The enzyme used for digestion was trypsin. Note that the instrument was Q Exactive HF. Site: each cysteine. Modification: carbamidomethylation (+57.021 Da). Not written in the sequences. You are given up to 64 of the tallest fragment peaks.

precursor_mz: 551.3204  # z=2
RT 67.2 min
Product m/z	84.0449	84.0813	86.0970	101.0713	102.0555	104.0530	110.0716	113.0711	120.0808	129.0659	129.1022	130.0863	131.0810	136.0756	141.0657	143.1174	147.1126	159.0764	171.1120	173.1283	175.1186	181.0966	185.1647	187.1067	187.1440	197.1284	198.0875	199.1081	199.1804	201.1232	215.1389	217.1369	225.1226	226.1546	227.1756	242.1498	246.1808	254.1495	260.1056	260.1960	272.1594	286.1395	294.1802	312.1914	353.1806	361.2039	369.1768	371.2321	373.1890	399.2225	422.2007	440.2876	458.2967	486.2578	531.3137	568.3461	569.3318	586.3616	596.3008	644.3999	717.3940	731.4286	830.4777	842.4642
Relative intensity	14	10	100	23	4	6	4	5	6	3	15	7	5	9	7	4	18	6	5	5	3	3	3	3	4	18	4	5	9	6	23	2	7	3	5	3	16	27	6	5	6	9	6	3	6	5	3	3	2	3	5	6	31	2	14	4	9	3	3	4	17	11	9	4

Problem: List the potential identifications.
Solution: GTLLMQPTIK
P(correct): 99%

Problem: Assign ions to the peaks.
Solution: y1 147.1126, y2 260.1960, y4 458.2967, y6 717.3940, y7 830.4777, b2 159.0764, b3 272.1594, y1-H2O 129.1022, y1-NH3 130.0863, y4-H2O 440.2876, y5-H2O 568.3461, y5-NH3 569.3318, b2-H2O 141.0657, b3-H2O 254.1495, a2 131.0810, internal-PT-CO 171.1120, internal-PT-H2O 181.0966, internal-TL-CO 187.1440, internal-TL-H2O 197.1284, internal-PT 199.1081, internal-LL-CO 199.1804, internal-TL 215.1389, internal-LL 227.1756, internal-MQ 260.1056, internal-PTI-H2O 294.1802, internal-PTI 312.1914, internal-LMQ 373.1890, Q-NH3 immonium 84.0449, K-NH3 immonium 84.0813, L/I immonium 86.0970, Q immonium 101.0713, M immonium 104.0530

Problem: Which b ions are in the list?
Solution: b2 and b3.

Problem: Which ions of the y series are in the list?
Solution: y1, y2, y4, y6 and y7.